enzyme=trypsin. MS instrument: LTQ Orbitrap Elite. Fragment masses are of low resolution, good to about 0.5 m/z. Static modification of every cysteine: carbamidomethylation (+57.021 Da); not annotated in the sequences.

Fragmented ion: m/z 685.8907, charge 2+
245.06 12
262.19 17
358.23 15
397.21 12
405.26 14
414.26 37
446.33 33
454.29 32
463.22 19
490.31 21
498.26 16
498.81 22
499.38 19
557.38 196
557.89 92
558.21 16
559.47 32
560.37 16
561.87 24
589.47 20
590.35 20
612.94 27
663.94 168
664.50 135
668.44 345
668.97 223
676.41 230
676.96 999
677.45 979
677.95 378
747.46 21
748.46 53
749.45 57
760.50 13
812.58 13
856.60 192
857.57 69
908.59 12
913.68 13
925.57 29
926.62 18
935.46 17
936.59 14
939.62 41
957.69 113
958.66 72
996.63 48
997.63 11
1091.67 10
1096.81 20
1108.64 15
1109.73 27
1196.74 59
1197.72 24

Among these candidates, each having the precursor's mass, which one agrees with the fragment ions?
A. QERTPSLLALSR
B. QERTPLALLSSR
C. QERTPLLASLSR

Selected: A, QERTPSLLALSR. Matched b and y ions: 14 for A, 7 for B and 9 for C.

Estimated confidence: 99%
Fragment assignments: 676.96 p-H2O(2+), 557.38 y10(2+), 856.60 y8, 957.69 y9, 958.66 y9 isotope, 857.57 y8 isotope, 1196.74 b11, 996.63 b9, 939.62 y9-H2O, 414.26 b3, 446.33 y4, 559.47 y5, 925.57 b8, 612.94 y11-H2O(2+), 1109.73 b10, 1197.72 b11 isotope, 498.81 b9(2+), 1096.81 y10-NH3, 926.62 b8 isotope, 262.19 y2, 498.26 b4-NH3, 397.21 b3-NH3, 997.63 b9 isotope, 1091.67 b10-H2O